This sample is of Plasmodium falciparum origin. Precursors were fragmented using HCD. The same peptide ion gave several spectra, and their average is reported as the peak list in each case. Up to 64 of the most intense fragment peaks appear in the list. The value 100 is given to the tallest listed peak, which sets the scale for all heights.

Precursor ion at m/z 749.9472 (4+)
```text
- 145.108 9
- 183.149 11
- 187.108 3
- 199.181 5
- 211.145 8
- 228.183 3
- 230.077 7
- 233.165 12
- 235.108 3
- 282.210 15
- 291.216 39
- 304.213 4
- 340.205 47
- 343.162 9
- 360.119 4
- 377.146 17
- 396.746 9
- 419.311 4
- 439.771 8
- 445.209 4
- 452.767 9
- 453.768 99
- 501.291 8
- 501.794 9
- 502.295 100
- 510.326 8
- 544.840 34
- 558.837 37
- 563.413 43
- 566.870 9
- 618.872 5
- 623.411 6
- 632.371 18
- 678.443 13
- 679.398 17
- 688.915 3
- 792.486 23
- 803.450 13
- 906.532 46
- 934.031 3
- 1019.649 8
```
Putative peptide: (+144.10)-FK(+144.10)DINPLFINDFILILNDK(+144.10)K(+144.10)
Reliability: 99%
Also possible: none in contention
Elemental formula: C132[13C]12H230N30[15N]4O34 | Theoretical neutral mass: 2995.7598 Da | Matched intensity: 80% | Cleavages seen: 11 of 19 | Residues the ladder does not order: F1-D3, N10-D11, F12-N17
Fragment annotation: {"145.11": "tag ion", "183.15": "int. PL-CO", "211.15": "int. PL", "230.08": "int. ND", "282.21": "y2²⁺", "291.22": "y1", "340.21": "b3²⁺", "343.16": "int. DIN", "377.15": "int. NDF", "396.75": "b4²⁺", "453.77": "b5²⁺", "502.30": "b6²⁺", "558.84": "b7²⁺", "563.41": "y2", "632.37": "b8²⁺", "678.44": "y3", "679.40": "b3", "688.92": "b9²⁺", "792.49": "b4", "803.45": "b11²⁺", "906.53": "b5"}